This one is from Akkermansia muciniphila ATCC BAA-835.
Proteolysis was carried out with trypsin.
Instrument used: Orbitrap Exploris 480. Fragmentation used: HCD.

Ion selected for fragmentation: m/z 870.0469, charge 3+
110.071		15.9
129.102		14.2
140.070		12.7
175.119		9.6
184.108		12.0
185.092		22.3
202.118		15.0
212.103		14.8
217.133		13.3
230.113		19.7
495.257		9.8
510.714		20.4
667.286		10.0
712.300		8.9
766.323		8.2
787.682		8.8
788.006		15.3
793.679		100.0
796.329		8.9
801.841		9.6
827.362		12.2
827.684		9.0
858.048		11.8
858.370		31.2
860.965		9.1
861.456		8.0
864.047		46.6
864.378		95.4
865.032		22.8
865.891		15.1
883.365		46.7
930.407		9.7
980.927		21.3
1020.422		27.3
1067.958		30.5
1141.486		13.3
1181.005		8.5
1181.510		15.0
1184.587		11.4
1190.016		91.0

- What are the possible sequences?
  QTPFC[Propionamide]TEKAFNSYHSETEMMR
How sure: 90%

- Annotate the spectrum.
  [(175.119, "y1 +R"), (667.286, "y5"), (796.329, "y6 +E"), (883.365, "y7 +S"), (1020.422, "y8 +H"), (510.714, "y8^2"), (766.323, "y12^2"), (801.841, "y13^2 +A"), (865.891, "y14^2 +K"), (930.407, "y15^2 +E"), (980.927, "y16^2 +T"), (1067.958, "y17^2 +C[Propionamide]"), (1141.486, "y18^2 +F"), (1190.016, "y19^2 +P"), (793.679, "y19^3"), (827.362, "y20^3 +T"), (230.113, "b2 +QT"), (1181.005, "y19-H2O^2"), (1181.510, "y19-NH3^2"), (212.103, "b2-H2O"), (202.118, "a2"), (864.047, "precursor-H2O^3"), (864.378, "precursor-NH3^3"), (110.071, "immonium H")]